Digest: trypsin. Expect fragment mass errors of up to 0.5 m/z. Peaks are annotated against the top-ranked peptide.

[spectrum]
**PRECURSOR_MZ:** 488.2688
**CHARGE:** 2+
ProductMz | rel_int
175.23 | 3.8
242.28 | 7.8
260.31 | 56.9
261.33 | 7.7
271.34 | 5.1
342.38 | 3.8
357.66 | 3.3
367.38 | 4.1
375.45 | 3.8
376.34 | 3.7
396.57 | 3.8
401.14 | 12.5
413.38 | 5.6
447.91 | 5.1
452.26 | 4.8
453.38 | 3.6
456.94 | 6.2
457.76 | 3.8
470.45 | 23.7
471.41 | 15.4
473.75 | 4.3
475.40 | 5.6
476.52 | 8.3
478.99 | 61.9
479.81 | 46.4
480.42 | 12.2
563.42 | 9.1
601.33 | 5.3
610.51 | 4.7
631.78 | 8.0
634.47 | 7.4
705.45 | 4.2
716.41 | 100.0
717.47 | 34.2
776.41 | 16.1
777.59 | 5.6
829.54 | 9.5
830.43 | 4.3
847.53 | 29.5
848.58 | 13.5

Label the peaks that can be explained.
260.31 → y2 +IK
375.45 → y3 +D
563.42 → y5 +GM
634.47 → y6 +A
705.45 → y7 +A
776.41 → y8 +A
847.53 → y9 +A
271.34 → b3 +KAA
342.38 → b4 +A
413.38 → b5 +A
470.45 → b6 +G
601.33 → b7 +M
716.41 → b8 +D
829.54 → b9 +I
242.28 → y2-H2O
478.99 → p-H2O(2+)
717.47 → b8 isotope
777.59 → y8 isotope
848.58 → y9 isotope

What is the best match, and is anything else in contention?
KAAAAGMDIK (0.99)